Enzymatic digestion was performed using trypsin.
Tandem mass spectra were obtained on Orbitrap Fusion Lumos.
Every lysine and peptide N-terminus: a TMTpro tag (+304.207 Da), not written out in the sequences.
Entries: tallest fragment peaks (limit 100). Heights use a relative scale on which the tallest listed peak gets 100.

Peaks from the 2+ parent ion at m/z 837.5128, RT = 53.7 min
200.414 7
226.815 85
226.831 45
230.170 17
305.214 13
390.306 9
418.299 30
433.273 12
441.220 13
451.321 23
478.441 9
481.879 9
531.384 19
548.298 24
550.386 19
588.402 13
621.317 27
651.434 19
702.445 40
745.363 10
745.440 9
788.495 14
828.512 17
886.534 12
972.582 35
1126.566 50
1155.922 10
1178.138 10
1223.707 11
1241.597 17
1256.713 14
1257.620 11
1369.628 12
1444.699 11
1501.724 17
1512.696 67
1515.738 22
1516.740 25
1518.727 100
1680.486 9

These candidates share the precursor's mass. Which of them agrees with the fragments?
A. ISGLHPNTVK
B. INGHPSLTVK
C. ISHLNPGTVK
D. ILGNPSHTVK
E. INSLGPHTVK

D, namely ILGNPSHTVK.

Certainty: secure, 99%
Peak labels: 451.321 [y1] | 550.386 [y2] | 651.434 [y3] | 788.495 [y4] | 972.582 [y6] | 1256.713 [y9] | 418.299 [b1] | 531.384 [b2] | 588.402 [b3] | 702.445 [b4] | 886.534 [b6] | 1223.707 [b9] | 390.306 [a1] | 828.512 [precursor-H2O 2+] | 305.214 [intact tag]